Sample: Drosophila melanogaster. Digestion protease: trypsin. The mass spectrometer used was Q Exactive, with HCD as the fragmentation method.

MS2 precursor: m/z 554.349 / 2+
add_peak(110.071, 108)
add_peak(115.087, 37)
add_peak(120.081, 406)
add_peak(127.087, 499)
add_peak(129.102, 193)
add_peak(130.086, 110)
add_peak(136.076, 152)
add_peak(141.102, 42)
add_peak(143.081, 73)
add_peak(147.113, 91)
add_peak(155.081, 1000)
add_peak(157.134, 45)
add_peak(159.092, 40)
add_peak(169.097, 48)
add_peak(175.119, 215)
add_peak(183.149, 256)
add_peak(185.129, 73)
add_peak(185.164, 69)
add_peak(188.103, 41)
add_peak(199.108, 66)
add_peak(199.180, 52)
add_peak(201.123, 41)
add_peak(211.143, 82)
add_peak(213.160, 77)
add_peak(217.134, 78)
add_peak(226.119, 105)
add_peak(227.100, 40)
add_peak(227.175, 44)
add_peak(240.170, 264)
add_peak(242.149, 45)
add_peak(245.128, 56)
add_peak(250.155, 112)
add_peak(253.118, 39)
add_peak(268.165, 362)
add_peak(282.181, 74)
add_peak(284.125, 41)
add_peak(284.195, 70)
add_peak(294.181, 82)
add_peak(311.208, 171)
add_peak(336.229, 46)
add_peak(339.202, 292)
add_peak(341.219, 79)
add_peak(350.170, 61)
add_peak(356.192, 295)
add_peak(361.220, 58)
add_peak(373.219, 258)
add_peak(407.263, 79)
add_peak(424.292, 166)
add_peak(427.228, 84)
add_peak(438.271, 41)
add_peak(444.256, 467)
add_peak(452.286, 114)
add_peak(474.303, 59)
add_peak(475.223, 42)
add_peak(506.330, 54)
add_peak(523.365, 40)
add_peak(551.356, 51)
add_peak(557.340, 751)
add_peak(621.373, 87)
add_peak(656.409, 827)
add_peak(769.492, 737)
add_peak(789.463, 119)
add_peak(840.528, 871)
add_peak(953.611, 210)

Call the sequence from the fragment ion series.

The neutral mass of the precursor (m/z 554.349, 2+) is 1106.683 Da.

With water plus a proton (19.018) as the starting point, the y ladder from the C-terminus reads:
y1 175.119: +156.101 = R
y3 373.219: +198.100 = a gap, perhaps P + T
y4 444.256: +71.037 = A
y5 557.340: +113.084 = L/I
y6 656.409: +99.069 = V
y7 769.492: +113.083 = L/I
y8 840.528: +71.036 = A
y9 953.611: +113.083 = L/I
Intact peptide (MH+) less the final y ion: 154.08 = a gap, perhaps G + P

The b ladder begins at 1.007 (a proton) and is read from the N-terminus:
b2 155.081: +154.074 = a gap, perhaps G + P
b3 268.165: +113.084 = L/I
b4 339.202: +71.037 = A
b5 452.286: +113.084 = L/I
b6 551.356: +99.070 = V

From these steps alone: <gap 154.074>LALVLA<gap 198.100>R. L stands for leucine or isoleucine, which have the same mass.

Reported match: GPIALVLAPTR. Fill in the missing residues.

Gap 154.074 -> GP (154.074)
Gap 198.100 -> PT (198.100)
Whole peptide: calculated 1106.681 Da, measured 1106.683.

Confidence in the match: secure
Ions assigned: 127.087 a2, 141.102 int(AP-CO), 155.081 b2, 157.134 int(IA-CO), 169.097 int(AP), 175.119 y1, 183.149 int(PI-CO), 185.129 int(IA), 185.164 int(LV-CO), 199.108 int(PT), 211.143 int(PI), 213.160 int(LV), 240.170 a3, 250.155 b3-H2O, 268.165 b3, 282.181 int(PIA), 284.195 int(ALV), 311.208 a4, 339.202 b4, 356.192 y3-NH3, 373.219 y3, 424.292 a5, 427.228 y4-NH3, 444.256 y4, 452.286 b5, 551.356 b6, 557.340 y5, 656.409 y6, 769.492 y7, 840.528 y8, 953.611 y9